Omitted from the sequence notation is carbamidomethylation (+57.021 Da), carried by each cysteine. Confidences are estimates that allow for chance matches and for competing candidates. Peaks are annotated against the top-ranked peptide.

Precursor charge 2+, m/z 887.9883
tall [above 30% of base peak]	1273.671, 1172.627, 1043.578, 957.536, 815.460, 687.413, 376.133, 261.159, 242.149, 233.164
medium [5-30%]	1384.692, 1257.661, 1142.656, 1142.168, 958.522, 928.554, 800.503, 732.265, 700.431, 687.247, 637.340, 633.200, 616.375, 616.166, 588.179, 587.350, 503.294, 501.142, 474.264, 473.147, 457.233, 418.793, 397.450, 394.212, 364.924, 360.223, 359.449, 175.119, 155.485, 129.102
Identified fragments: 360.22 y4 | 474.26 y5 | 587.35 y6 | 700.43 y7 | 815.46 y8 | 957.54 y10 | 1172.63 y12 | 1273.67 y13 | 637.34 y13(2+) | 261.16 b2 | 129.10 y1-18 | 1384.69 y14-17 | 233.16 a2 | 242.15 int(LQ)
Suggested sequence: FILQTSQAADIINGGVK
Match probability: 0.99
Alternatives: none close
Modified residues: none; Calculated mass: 1773.9625 Da; Precursor mass error: -0.3 ppm; Explained intensity: 44%; Bond coverage: 9 of 16; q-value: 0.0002; Protein's organism: Aspergillus brasiliensis; Measured neutral mass: 1773.962 Da; Residues the ladder does not order: F1-I2, L3-Q4, S6-Q7, G14-K17

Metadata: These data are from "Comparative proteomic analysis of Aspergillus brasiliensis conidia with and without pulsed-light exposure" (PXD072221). Sample organism: Aspergillus brasiliensis CBS 101740. Experimental condition: strain: CBS 101740; material: conidia; treatment: untreated control; dose: 0 J/cm2. The peptides result from digestion with trypsin. Source instrument: Q Exactive HF.